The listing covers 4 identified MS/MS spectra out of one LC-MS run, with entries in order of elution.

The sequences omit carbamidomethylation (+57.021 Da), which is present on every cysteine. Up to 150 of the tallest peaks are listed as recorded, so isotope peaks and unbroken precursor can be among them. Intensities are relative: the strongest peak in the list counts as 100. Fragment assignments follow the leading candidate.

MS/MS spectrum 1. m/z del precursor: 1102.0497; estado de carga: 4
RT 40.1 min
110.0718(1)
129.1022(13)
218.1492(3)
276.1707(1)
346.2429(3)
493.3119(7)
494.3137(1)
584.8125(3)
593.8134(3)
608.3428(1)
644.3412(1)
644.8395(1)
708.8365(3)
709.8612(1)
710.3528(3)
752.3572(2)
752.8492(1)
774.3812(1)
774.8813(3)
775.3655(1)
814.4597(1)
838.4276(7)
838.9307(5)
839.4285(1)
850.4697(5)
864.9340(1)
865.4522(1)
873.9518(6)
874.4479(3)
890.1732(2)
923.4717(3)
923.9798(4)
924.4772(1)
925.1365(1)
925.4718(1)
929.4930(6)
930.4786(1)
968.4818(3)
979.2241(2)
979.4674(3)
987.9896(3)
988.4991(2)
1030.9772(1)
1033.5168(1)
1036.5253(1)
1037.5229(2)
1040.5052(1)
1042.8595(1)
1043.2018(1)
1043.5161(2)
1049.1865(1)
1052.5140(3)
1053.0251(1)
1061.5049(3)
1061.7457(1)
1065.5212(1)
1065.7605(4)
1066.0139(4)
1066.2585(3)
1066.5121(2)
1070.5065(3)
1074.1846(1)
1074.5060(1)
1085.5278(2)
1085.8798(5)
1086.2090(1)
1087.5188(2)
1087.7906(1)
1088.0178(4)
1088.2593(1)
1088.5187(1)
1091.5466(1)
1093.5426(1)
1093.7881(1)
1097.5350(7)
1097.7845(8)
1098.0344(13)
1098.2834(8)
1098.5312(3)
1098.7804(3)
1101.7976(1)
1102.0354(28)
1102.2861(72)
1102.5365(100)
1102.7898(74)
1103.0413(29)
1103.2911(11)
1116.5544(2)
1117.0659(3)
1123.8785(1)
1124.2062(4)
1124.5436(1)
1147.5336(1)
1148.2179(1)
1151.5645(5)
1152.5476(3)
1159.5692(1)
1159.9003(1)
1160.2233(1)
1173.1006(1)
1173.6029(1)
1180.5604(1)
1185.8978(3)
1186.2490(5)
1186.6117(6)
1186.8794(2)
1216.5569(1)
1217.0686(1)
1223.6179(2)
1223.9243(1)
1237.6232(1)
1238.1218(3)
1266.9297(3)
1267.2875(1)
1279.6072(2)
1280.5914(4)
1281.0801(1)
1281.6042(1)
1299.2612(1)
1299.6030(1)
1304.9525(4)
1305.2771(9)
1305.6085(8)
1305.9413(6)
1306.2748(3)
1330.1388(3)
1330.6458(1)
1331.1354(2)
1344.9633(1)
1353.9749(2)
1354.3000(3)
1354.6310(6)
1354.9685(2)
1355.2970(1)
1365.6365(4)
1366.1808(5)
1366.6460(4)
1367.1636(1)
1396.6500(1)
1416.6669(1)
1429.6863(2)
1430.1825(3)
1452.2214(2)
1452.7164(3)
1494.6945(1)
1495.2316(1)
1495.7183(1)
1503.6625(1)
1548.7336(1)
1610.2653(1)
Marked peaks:
218.1492 y2 +AK
346.2429 y3 +K
493.3119 y4 +F
608.3428 y5 +D
850.4697 y7 +IE
1036.5253 y9 +AD
1151.5645 y10 +D
1279.6072 y11 +Q
1416.6669 y12 +H
708.8365 y12²⁺
752.3572 y13²⁺ +S
1030.9772 y17²⁺
1087.5188 y18²⁺ +I
1280.5914 y21²⁺ +EEK
1330.1388 y22²⁺ +V
1429.6863 y24²⁺ +KA
1610.2653 y27²⁺ +TME
1159.5692 y29³⁺ +KE
1186.6117 b11
774.3812 b14²⁺ +TME
838.4276 b15²⁺ +K
923.4717 b17²⁺ +AV
987.9896 b18²⁺ +E
1052.5140 b19²⁺ +E
1116.5544 b20²⁺ +K
1173.1006 b21²⁺ +I
1237.6232 b22²⁺ +E
925.1365 b24³⁺ +WL
1495.2316 b26²⁺ +ES
1042.8595 b27³⁺ +H
1085.5278 b28³⁺ +Q
1123.8785 b29³⁺ +D
1147.5336 b30³⁺ +A
1185.8978 b31³⁺ +D
1304.9525 b34³⁺ +IED
1353.9749 b35³⁺ +F
1396.6500 b36³⁺ +K
129.1022 y1-H2O
1040.5052 b10-NH3
864.9340 b16-H2O²⁺
979.4674 b18-NH3²⁺
1043.5161 b19-H2O²⁺
1097.5350 p-H2O⁴⁺
1097.7845 p-NH3⁴⁺
1102.0354 p⁴⁺
276.1707 FK internal
110.0718 imm(H)
494.3137 y4 iso1
838.9307 b15²⁺ iso1
839.4285 b15²⁺ iso2
923.9798 b17²⁺ iso1
924.4772 b17²⁺ iso2
925.4718 b24³⁺ iso1
988.4991 b18²⁺ iso1
1043.2018 b27³⁺ iso1
1088.0178 y18²⁺ iso1
1088.5187 y18²⁺ iso2
1098.0344 p-NH3⁴⁺ iso1
1098.2834 p-NH3⁴⁺ iso2
1098.5312 p-NH3⁴⁺ iso3
1102.2861 p⁴⁺ iso1
1102.5365 p⁴⁺ iso2
1102.7898 p⁴⁺ iso3
1117.0659 b20²⁺ iso1
1124.2062 b29³⁺ iso1
1124.5436 b29³⁺ iso2
1159.9003 y29³⁺ iso1
1173.6029 b21²⁺ iso1
1238.1218 b22²⁺ iso1
1305.2771 b34³⁺ iso1
1305.6085 b34³⁺ iso2
1305.9413 b34³⁺ iso3
1330.6458 y22²⁺ iso1
1354.3000 b35³⁺ iso1
1354.6310 b35³⁺ iso2
1354.9685 b35³⁺ iso3
1430.1825 y24²⁺ iso1
Likeliest peptide: (+42.01)-LGGKLSSEDKETMEKAVEEKIEWLESHQDADIEDFKAK
How sure: strong, 85%
Other contenders: something unlisted (very weak, 15%)
Mass error: +8.6 ppm
Matched intensity: 73%
Neutral mass: 4404.170 Da

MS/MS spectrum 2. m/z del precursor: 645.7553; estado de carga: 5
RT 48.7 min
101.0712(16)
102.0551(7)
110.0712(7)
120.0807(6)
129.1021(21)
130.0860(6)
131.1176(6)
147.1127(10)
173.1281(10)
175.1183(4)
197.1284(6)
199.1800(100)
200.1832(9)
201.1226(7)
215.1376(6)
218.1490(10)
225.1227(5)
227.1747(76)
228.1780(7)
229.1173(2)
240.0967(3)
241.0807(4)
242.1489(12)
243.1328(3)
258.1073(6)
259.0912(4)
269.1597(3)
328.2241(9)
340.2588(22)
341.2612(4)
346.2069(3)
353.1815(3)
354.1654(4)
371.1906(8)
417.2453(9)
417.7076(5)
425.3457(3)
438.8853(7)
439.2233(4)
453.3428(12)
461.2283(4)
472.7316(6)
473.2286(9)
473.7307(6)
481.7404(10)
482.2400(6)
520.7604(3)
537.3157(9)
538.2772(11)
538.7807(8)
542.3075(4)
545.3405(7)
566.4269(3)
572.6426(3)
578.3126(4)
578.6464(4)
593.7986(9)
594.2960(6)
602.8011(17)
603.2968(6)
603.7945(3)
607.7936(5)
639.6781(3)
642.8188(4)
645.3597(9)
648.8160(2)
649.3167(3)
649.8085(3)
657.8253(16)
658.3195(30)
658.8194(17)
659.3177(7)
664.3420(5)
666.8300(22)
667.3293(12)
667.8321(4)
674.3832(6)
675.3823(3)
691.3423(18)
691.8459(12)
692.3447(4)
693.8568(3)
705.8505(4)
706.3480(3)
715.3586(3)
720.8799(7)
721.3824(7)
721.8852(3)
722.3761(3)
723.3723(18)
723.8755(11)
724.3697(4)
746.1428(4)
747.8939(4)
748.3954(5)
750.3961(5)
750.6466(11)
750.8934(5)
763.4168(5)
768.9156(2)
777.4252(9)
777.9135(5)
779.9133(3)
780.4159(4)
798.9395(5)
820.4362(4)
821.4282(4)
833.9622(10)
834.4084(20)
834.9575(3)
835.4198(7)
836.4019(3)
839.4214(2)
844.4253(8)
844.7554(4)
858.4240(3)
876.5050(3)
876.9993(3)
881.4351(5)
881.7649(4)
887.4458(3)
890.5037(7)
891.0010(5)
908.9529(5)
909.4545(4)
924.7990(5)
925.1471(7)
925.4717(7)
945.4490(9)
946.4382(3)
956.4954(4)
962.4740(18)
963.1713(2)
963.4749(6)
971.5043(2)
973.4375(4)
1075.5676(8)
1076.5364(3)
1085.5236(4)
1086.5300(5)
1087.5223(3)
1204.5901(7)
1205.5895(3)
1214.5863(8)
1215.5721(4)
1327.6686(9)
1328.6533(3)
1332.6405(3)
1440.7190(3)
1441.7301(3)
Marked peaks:
147.1127 y1 +K
218.1490 y2 +A
346.2069 y3 +Q
417.2453 y4 +A
545.3405 y5 +K
674.3832 y6 +E
834.4084 y7 +C
417.7076 y7²⁺
962.4740 y8 +Q
481.7404 y8²⁺
1075.5676 y9 +I
538.2772 y9²⁺
1204.5901 y10 +E
602.8011 y10²⁺
1332.6405 y11 +Q
666.8300 y11²⁺
723.3723 y12²⁺ +L
779.9133 y13²⁺ +L
844.4253 y14²⁺ +E
908.9529 y15²⁺ +E
924.7990 y23³⁺
227.1747 b2 +LL
340.2588 b3 +L
453.3428 b4 +L
566.4269 b5 +L
833.9622 b14²⁺
890.5037 b15²⁺ +L
129.1021 y1-H2O
130.0860 y1-NH3
201.1226 y2-NH3
945.4490 y8-NH3
472.7316 y8-H2O²⁺
473.2286 y8-NH3²⁺
593.7986 y10-H2O²⁺
657.8253 y11-H2O²⁺
658.3195 y11-NH3²⁺
199.1800 a2
425.3457 a4
215.1376 EL-CO internal
225.1227 EL-H2O internal
229.1173 EV internal
240.0967 QE-H2O internal
241.0807 EE-H2O internal
242.1489 LQ internal
243.1328 EL internal
258.1073 QE internal
259.0912 EE internal
353.1815 LQE-H2O internal
371.1906 LQE internal
101.0712 imm(Q)
102.0551 imm(E)
200.1832 a2 iso1
228.1780 b2 iso1
341.2612 b3 iso1
473.7307 y8-NH3²⁺ iso1
482.2400 y8²⁺ iso1
538.7807 y9²⁺ iso1
594.2960 y10-H2O²⁺ iso1
658.8194 y11-NH3²⁺ iso1
659.3177 y11-NH3²⁺ iso2
667.3293 y11²⁺ iso1
667.8321 y11²⁺ iso2
675.3823 y6 iso1
723.8755 y12²⁺ iso1
780.4159 y13²⁺ iso1
891.0010 b15²⁺ iso1
909.4545 y15²⁺ iso1
963.4749 y8 iso1
1205.5895 y10 iso1
Likeliest peptide: LLLLLQDKDKEVEELLQEIQCEKAQAK
How sure: very strong, 99%
Mass error: +0.8 ppm
Matched intensity: 66%
Neutral mass: 3223.740 Da

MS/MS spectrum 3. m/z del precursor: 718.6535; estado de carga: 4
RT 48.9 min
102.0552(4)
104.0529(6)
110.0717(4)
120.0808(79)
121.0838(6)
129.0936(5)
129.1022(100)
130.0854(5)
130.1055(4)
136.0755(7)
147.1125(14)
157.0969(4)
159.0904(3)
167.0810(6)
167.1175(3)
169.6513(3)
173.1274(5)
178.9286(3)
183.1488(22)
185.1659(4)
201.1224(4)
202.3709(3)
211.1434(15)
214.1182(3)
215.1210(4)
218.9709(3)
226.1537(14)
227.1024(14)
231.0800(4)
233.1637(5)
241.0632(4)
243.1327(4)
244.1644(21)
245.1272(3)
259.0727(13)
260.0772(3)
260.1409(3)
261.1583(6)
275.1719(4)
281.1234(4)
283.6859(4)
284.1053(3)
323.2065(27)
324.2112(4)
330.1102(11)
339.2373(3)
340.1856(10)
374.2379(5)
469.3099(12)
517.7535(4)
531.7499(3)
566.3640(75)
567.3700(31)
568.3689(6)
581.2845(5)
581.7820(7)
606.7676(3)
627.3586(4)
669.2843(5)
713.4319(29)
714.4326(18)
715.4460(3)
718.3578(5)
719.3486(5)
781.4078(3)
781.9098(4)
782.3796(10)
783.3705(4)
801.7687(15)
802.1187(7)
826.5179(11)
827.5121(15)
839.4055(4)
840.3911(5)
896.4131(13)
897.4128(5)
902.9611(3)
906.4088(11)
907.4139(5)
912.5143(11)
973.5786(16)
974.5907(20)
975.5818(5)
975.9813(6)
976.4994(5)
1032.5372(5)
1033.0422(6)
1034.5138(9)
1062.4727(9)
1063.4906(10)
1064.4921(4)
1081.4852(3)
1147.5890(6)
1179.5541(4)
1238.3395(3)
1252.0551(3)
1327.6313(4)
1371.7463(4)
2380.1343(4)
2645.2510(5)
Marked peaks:
147.1125 y1 +K
275.1719 y3 +GA
374.2379 y4 +V
906.4088 y9
1034.5138 y10 +K
517.7535 y10²⁺
1147.5890 y11 +I
781.4078 y15²⁺
975.9813 y18²⁺ +FEI
1032.5372 y19²⁺ +L
260.1409 b2 +KM
129.1022 y1-H2O
130.0854 y1-NH3
201.1224 y2-NH3
974.5907 b17-H2O²⁺
339.2373 PLK internal
102.0552 imm(E)
104.0529 imm(M)
120.0808 imm(F)
121.0838 imm(F) iso1
130.1055 y1-H2O iso1
781.9098 y15²⁺ iso1
907.4139 y9 iso1
1033.0422 y19²⁺ iso1
Likeliest peptide: KMPLPLKLFEISDIVIKDSNTDVGAK
How sure: strong, 90%
Mass error: +0.8 ppm
Matched intensity: 33%
Neutral mass: 2870.585 Da

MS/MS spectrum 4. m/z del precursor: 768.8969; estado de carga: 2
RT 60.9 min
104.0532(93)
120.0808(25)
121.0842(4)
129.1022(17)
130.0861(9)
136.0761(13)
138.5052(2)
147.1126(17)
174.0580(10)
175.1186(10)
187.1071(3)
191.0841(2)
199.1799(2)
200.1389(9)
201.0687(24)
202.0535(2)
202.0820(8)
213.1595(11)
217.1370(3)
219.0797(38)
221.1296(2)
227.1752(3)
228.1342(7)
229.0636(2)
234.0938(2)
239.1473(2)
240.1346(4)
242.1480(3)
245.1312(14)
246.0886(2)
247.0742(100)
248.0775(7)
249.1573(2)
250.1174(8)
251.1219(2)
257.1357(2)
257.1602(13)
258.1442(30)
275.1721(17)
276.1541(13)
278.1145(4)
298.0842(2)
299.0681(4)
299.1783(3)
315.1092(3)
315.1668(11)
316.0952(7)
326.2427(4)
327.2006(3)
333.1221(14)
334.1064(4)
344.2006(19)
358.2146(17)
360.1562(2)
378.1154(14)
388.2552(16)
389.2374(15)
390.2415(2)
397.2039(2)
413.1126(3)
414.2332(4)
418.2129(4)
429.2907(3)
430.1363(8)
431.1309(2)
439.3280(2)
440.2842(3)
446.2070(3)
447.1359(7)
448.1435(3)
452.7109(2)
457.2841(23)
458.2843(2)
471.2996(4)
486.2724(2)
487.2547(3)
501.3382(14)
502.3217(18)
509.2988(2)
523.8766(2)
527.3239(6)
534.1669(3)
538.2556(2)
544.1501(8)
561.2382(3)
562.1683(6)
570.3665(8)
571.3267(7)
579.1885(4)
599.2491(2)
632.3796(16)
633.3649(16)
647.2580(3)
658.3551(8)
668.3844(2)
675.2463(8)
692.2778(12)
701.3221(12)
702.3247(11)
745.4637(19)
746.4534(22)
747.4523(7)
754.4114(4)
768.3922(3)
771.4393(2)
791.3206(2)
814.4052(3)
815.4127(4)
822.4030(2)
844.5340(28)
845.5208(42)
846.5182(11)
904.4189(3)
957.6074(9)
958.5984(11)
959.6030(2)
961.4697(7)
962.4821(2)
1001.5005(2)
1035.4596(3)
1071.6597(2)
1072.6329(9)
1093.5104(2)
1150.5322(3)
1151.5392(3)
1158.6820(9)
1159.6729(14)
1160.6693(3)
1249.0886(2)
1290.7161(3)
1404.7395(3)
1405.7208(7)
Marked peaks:
147.1126 y1 +K
276.1541 y2 +Q(+0.98)
389.2374 y3 +I
502.3217 y4 +L
633.3649 y5 +M
746.4534 y6 +L
845.5208 y7 +V
958.5984 y8 +I
1072.6329 y9 +N
1159.6729 y10 +S
1290.7161 y11 +M
1405.7208 y12 +D
247.0742 b2 +MD
378.1154 b3 +M
579.1885 b5 +SN
692.2778 b6 +I
904.4189 b8 +VL
1035.4596 b9 +M
129.1022 y1-H2O
130.0861 y1-NH3
258.1442 y2-H2O
571.3267 y10-H2O²⁺
229.0636 b2-H2O
447.1359 b4-H2O
562.1683 b5-NH3
675.2463 b6-NH3
219.0797 a2
199.1799 LI-CO internal
200.1389 NI-CO internal
202.0820 SN internal
213.1595 IV internal
217.1370 LM-CO internal
227.1752 LI internal
228.1342 NI internal
245.1312 LM internal
315.1092 MSN-H2O internal
315.1668 SNI internal
316.0952 DMS-H2O internal
326.2427 IVL internal
327.2006 NIV internal
333.1221 MSN internal
334.1064 DMS internal
344.2006 VLM internal
358.2146 LML internal
414.2332 SNIV internal
440.2842 NIVL internal
446.2070 MSNI internal
457.2841 IVLM internal
471.2996 LMLI internal
487.2547 MLIQ(+0.98) internal
104.0532 imm(M)
248.0775 b2 iso1
390.2415 y3 iso1
448.1435 b4-H2O iso1
458.2843 IVLM internal iso1
747.4523 y6 iso1
846.5182 y7 iso1
959.6030 y8 iso1
1160.6693 y10 iso1
Likeliest peptide: MDMSNIVLMLIQ(+0.98)K
How sure: very strong, 98%
Mass error: +2.0 ppm
Matched intensity: 64%
Neutral mass: 1535.779 Da

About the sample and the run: Derived from Homo sapiens. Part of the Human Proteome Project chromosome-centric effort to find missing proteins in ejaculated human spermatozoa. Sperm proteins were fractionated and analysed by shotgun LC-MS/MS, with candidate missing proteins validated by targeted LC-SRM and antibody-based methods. Experimental condition: material: ejaculated spermatozoa. The enzyme used for digestion was trypsin. Fragmentation was carried out by HCD.